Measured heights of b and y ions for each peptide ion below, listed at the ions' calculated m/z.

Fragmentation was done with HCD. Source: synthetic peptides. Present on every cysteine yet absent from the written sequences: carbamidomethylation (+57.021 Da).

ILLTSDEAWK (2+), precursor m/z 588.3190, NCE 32
m/z: 147.113 | I: 7 y1
m/z: 227.175 | I: 70 b2
m/z: 333.192 | I: 17 y2
m/z: 340.259 | I: 2 b3
m/z: 404.229 | I: 12 y3
m/z: 533.272 | I: 11 y4
m/z: 648.299 | I: 7 y5
m/z: 735.331 | I: 29 y6
m/z: 836.378 | I: 64 y7
m/z: 949.463 | I: 100 y8
m/z: 1062.547 | I: 24 y9

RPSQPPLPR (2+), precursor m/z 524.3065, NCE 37
m/z: 175.119 | I: 41 y1
m/z: 235.130 | I: 4 b4^2+
m/z: 241.658 | I: 1 y4^2+
m/z: 254.161 | I: 8 b2
m/z: 272.172 | I: 20 y2
m/z: 283.656 | I: 25 b5^2+
m/z: 290.184 | I: 4 y5^2+
m/z: 332.182 | I: 7 b6^2+
m/z: 341.193 | I: 5 b3
m/z: 385.256 | I: 2 y3
m/z: 388.724 | I: 1 b7^2+
m/z: 437.251 | I: 2 b8^2+
m/z: 446.256 | I: 9 y8^2+
m/z: 469.252 | I: 68 b4
m/z: 482.309 | I: 11 y4
m/z: 566.305 | I: 3 b5
m/z: 579.361 | I: 66 y5
m/z: 663.357 | I: 4 b6
m/z: 707.420 | I: 11 y6
m/z: 776.441 | I: 67 b7
m/z: 794.452 | I: 29 y7
m/z: 873.494 | I: 13 b8
m/z: 891.505 | I: 100 y8

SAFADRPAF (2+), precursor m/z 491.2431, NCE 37
m/z: 159.076 | I: 21 b2
m/z: 166.086 | I: 19 y1
m/z: 306.145 | I: 6 b3
m/z: 334.176 | I: 11 y3
m/z: 490.277 | I: 19 y4
m/z: 605.304 | I: 51 y5
m/z: 676.341 | I: 100 y6
m/z: 823.410 | I: 62 y7
m/z: 894.447 | I: 3 y8

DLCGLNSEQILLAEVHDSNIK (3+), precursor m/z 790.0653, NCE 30
m/z: 147.113 | I: 35 y1
m/z: 229.118 | I: 60 b2
m/z: 260.197 | I: 10 y2
m/z: 389.149 | I: 30 b3
m/z: 446.170 | I: 43 b4
m/z: 461.272 | I: 25 y4
m/z: 559.254 | I: 8 b5
m/z: 576.299 | I: 32 y5
m/z: 713.358 | I: 64 y6
m/z: 804.933 | I: 11 y14^2+
m/z: 812.426 | I: 34 y7
m/z: 848.449 | I: 12 y15^2+
m/z: 905.471 | I: 29 y16^2+
m/z: 941.469 | I: 57 y8
m/z: 990.523 | I: 28 y18^2+
m/z: 1012.506 | I: 100 y9
m/z: 1125.590 | I: 81 y10
m/z: 1238.674 | I: 61 y11
m/z: 1351.758 | I: 31 y12

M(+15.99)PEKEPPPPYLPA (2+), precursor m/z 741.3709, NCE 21
m/z: 187.108 | I: 77 y2
m/z: 245.095 | I: 2 b2
m/z: 300.192 | I: 9 y3
m/z: 374.138 | I: 1 b3
m/z: 413.194 | I: 1 b7^2+
m/z: 461.721 | I: 2 b8^2+
m/z: 502.233 | I: 1 b4
m/z: 510.247 | I: 3 b9^2+
m/z: 560.308 | I: 2 y5
m/z: 591.779 | I: 24 b10^2+
m/z: 619.327 | I: 1 y11^2+
m/z: 631.276 | I: 5 b5
m/z: 648.321 | I: 100 b11^2+
m/z: 657.361 | I: 2 y6
m/z: 667.853 | I: 1 y12^2+
m/z: 696.847 | I: 4 b12^2+
m/z: 728.328 | I: 2 b6
m/z: 754.413 | I: 2 y7
m/z: 825.381 | I: 2 b7
m/z: 851.466 | I: 4 y8
m/z: 980.509 | I: 1 y9
m/z: 1108.604 | I: 1 y10
m/z: 1182.550 | I: 8 b10
m/z: 1237.646 | I: 1 y11
m/z: 1295.634 | I: 52 b11
m/z: 1334.699 | I: 1 y12

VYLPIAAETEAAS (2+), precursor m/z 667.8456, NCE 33
m/z: 106.050 | I: 13 y1
m/z: 177.087 | I: 22 y2
m/z: 248.124 | I: 3 y3
m/z: 263.139 | I: 100 b2
m/z: 376.223 | I: 16 b3
m/z: 377.167 | I: 1 y4
m/z: 473.276 | I: 8 b4
m/z: 478.214 | I: 2 y5
m/z: 586.360 | I: 4 b5
m/z: 607.257 | I: 1 y6
m/z: 657.397 | I: 8 b6
m/z: 728.434 | I: 7 b7
m/z: 857.477 | I: 7 b8
m/z: 958.524 | I: 2 b9
m/z: 1087.567 | I: 2 b10

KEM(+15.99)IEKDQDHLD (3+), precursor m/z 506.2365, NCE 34
m/z: 134.045 | I: 11 y1
m/z: 247.129 | I: 35 y2
m/z: 258.145 | I: 5 b2
m/z: 324.157 | I: 1 b5^2+
m/z: 371.654 | I: 2 y6^2+
m/z: 384.188 | I: 13 y3
m/z: 388.205 | I: 1 b6^2+
m/z: 405.180 | I: 7 b3
m/z: 435.701 | I: 9 y7^2+
m/z: 445.718 | I: 10 b7^2+
m/z: 499.215 | I: 8 y4
m/z: 500.223 | I: 22 y8^2+
m/z: 509.747 | I: 2 b8^2+
m/z: 518.264 | I: 12 b4
m/z: 556.765 | I: 6 y9^2+
m/z: 567.261 | I: 18 b9^2+
m/z: 627.273 | I: 45 y5
m/z: 630.282 | I: 17 y10^2+
m/z: 635.790 | I: 100 b10^2+
m/z: 647.307 | I: 10 b5
m/z: 692.332 | I: 2 b11^2+
m/z: 694.804 | I: 16 y11^2+
m/z: 742.300 | I: 22 y6
m/z: 775.402 | I: 2 b6
m/z: 870.395 | I: 7 y7
m/z: 999.438 | I: 4 y8
m/z: 1112.522 | I: 1 y9
m/z: 1133.514 | I: 1 b9